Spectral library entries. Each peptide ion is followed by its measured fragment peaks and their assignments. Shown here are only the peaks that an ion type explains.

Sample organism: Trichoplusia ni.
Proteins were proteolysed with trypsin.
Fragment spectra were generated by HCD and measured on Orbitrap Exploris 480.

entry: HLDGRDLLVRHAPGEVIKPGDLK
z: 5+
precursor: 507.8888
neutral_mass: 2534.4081
ions:
  940.520: 112  # b17²⁺ M+1
  940.017: 89  # b17²⁺
  883.475: 306  # b16²⁺
  833.942: 559  # b15²⁺
  692.386: 47  # b12²⁺
  657.394: 91  # y6
  589.319: 153  # b16³⁺
  579.324: 170  # b10-H2O²⁺
  556.297: 472  # b15³⁺
  529.298: 459  # y5
  513.283: 68  # b14³⁺
  511.288: 47  # y5-H2O
  432.246: 41  # y4
  398.204: 55  # int. KPGD
  383.191: 86  # int. PGEV
  366.176: 71  # b3
  348.167: 41  # b3-H2O
  270.108: 281  # int. PGD
  265.152: 103  # y5²⁺
  260.197: 407  # y2
  251.150: 76  # b2
  242.186: 73  # y2-H2O
  223.155: 61  # a2
  155.081: 43  # int. PG
  147.113: 246  # y1
  130.086: 166  # y1-NH3
  129.102: 999  # y1-H2O
Probability: 0.99

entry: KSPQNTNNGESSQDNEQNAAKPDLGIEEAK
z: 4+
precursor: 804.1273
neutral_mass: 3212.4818
ions:
  1170.638: 174  # y11
  1099.597: 227  # y10
  1072.508: 505  # y20²⁺
  1070.485: 272  # b10
  1063.996: 148  # y20-NH3²⁺
  1028.997: 348  # y19²⁺
  976.468: 195  # y18-H2O²⁺
  971.505: 999  # y9
  941.447: 274  # b9
  921.448: 614  # y17²⁺
  884.431: 189  # b8
  863.936: 355  # y16²⁺
  770.380: 195  # b7
  759.428: 288  # y7
  678.365: 133  # y13²⁺
  476.237: 183  # y4
  471.226: 308  # b9²⁺
  441.248: 154  # b4
  218.150: 218  # y2
  216.135: 173  # b2
  216.097: 226  # int. NT
  198.124: 121  # b2-H2O
  187.072: 133  # int. GE
  172.072: 93  # int. NG
  129.102: 912  # y1-H2O
Probability: 0.99

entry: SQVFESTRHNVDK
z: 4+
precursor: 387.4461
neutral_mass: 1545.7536
ions:
  956.488: 60  # y8
  616.804: 425  # y10²⁺
  612.308: 33  # y5
  608.295: 62  # y10-NH3²⁺
  607.799: 38  # y10-H2O²⁺
  543.270: 498  # y9²⁺
  534.267: 155  # y9-H2O²⁺
  478.749: 342  # y8²⁺
  475.252: 40  # y4
  470.244: 37  # y8-H2O²⁺ M+1
  469.743: 34  # y8-H2O²⁺
  435.234: 59  # y7²⁺
  411.538: 70  # y10³⁺
  361.209: 62  # y3
  315.167: 46  # b3
  277.118: 72  # int. FE
  262.140: 254  # y2
  249.123: 147  # int. FE-CO
  247.144: 38  # int. VF
  219.149: 188  # int. VF-CO
  216.098: 297  # b2
  199.072: 45  # b2-NH3
  188.103: 37  # a2
  147.113: 213  # y1
  130.086: 177  # y1-NH3
  129.102: 280  # y1-H2O
  120.081: 999  # immonium F
Probability: 0.99

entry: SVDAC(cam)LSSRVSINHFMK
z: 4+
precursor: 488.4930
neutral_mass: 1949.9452
ions:
  876.439: 17  # y7
  825.420: 14  # y14²⁺
  789.898: 174  # y13²⁺
  789.409: 12  # y6
  781.886: 39  # y13-NH3²⁺ M+1
  781.388: 32  # y13-NH3²⁺
  709.882: 260  # y12²⁺
  701.372: 43  # y12-NH3²⁺
  700.882: 24  # y12-H2O²⁺
  676.326: 29  # y5
  653.340: 266  # y11²⁺
  644.828: 46  # y11-NH3²⁺
  644.335: 24  # y11-H2O²⁺
  609.824: 37  # y10²⁺
  562.277: 27  # y4
  526.932: 36  # y13³⁺
  425.222: 54  # y3
  347.102: 96  # int. DAC(cam)
  302.135: 21  # b3
  285.134: 13  # int. HF
  278.153: 62  # y2
  232.074: 31  # int. AC(cam)
  204.080: 13  # int. AC(cam)-CO
  187.107: 143  # b2
  187.071: 83  # int. DA
  159.113: 999  # a2
  159.076: 285  # int. DA-CO
  147.113: 55  # y1
  133.043: 207  # immonium C(cam)
  130.086: 34  # y1-NH3
  129.102: 44  # y1-H2O
  120.081: 54  # immonium F
Probability: 0.99

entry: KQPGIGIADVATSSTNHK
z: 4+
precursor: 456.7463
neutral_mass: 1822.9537
ions:
  1130.548: 94  # y11
  1059.504: 103  # y10
  944.480: 117  # y9
  845.411: 999  # y8
  828.389: 143  # y8-NH3
  827.401: 171  # y8-H2O
  774.374: 960  # y7
  757.350: 114  # y7-NH3
  756.365: 112  # y7-H2O
  694.425: 161  # b7
  673.327: 811  # y6
  656.302: 102  # y6-NH3
  655.320: 104  # y6-H2O
  586.295: 372  # y5
  581.340: 834  # b6
  565.773: 255  # y11²⁺
  564.314: 269  # b6-NH3
  563.329: 152  # b6-H2O
  556.770: 112  # y11-H2O²⁺
  530.257: 229  # y10²⁺
  524.318: 118  # b5
  507.295: 135  # b5-NH3
  499.262: 129  # y4
  472.743: 197  # y9²⁺
  463.738: 115  # y9-H2O²⁺
  438.272: 86  # int. PGIGI
  423.209: 283  # y8²⁺
  414.204: 170  # y8-H2O²⁺
  411.235: 549  # b4
  394.208: 174  # b4-NH3
  387.692: 175  # y7²⁺
  357.177: 207  # int. GIAD
  337.167: 92  # y6²⁺
  325.187: 359  # int. PGIG
  300.156: 88  # int. IAD
  286.140: 501  # int. ADV
  284.171: 209  # y2
  268.166: 131  # int. PGI
  257.160: 119  # b2
  240.134: 221  # b2-NH3
  239.150: 163  # b2-H2O
  215.102: 274  # int. DV
  187.108: 593  # int. DV-CO
  187.071: 224  # int. AD
  173.092: 89  # int. AT
  171.113: 432  # int. GI
  159.077: 107  # int. AD-CO
  155.081: 113  # int. PG
  147.113: 143  # y1
  145.097: 108  # int. AT-CO
  143.118: 928  # int. GI-CO
  130.086: 117  # y1-NH3
  129.102: 359  # y1-H2O
Probability: 0.99

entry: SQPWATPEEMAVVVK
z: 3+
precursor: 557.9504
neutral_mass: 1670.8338
ions:
  1001.534: 891  # y9
  775.437: 761  # y7
  657.292: 285  # int. PEEMAV
  646.394: 364  # y6
  515.354: 245  # y5
  501.269: 951  # y9²⁺
  492.265: 282  # y9-H2O²⁺
  456.223: 578  # int. PWAT
  359.171: 246  # int. WAT
  356.147: 259  # int. PEE
  355.177: 619  # int. PWA
  345.249: 372  # y3
  332.130: 180  # int. EMA
  284.139: 868  # int. PW
  270.181: 196  # int. AVV
  256.145: 737  # int. PW-CO
  246.181: 390  # y2
  227.103: 373  # int. PE
  216.098: 999  # b2
  199.107: 288  # int. TP
  159.092: 187  # immonium W
  147.113: 557  # y1
  130.087: 195  # y1-NH3
  129.102: 371  # y1-H2O
Probability: 0.99